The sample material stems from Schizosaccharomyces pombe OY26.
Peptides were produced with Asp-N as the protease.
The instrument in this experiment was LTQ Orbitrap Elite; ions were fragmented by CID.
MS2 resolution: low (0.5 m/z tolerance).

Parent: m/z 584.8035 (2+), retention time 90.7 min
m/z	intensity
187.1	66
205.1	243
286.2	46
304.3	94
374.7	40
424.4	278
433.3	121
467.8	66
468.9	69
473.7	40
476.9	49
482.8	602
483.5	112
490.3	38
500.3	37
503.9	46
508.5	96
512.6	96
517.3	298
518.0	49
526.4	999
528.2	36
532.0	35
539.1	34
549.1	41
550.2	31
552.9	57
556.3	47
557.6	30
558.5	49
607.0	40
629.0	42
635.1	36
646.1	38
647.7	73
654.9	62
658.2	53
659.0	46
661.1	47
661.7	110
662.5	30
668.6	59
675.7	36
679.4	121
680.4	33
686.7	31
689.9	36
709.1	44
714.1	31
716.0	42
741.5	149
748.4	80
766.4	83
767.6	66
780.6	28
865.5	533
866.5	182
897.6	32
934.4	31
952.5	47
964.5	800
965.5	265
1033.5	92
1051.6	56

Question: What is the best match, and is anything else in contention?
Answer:
1) DRPYFSVVSV (very high)

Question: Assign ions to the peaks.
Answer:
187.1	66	y2-H2O
205.1	243	y2
286.2	46	y3-H2O
304.3	94	y3
374.7	40	n/a
424.4	278	n/a
433.3	121	b7++
467.8	66	n/a
468.9	69	n/a
473.7	40	n/a
476.9	49	n/a
482.8	602	b8++
483.5	112	n/a
490.3	38	y5
500.3	37	n/a
503.9	46	n/a
508.5	96	n/a
512.6	96	n/a
517.3	298	n/a
518.0	49	n/a
526.4	999	b9++
528.2	36	n/a
532.0	35	n/a
539.1	34	n/a
549.1	41	n/a
550.2	31	n/a
552.9	57	n/a
556.3	47	n/a
557.6	30	n/a
558.5	49	n/a
607.0	40	n/a
629.0	42	n/a
635.1	36	n/a
646.1	38	n/a
647.7	73	n/a
654.9	62	n/a
658.2	53	n/a
659.0	46	n/a
661.1	47	n/a
661.7	110	n/a
662.5	30	n/a
668.6	59	n/a
675.7	36	n/a
679.4	121	b5
680.4	33	b5 iso1
686.7	31	n/a
689.9	36	n/a
709.1	44	n/a
714.1	31	n/a
716.0	42	n/a
741.5	149	n/a
748.4	80	b6-H2O
766.4	83	b6
767.6	66	n/a
780.6	28	n/a
865.5	533	b7
866.5	182	b7 iso1
897.6	32	y8
934.4	31	n/a
952.5	47	n/a
964.5	800	b8
965.5	265	b8 iso1
1033.5	92	b9-H2O
1051.6	56	b9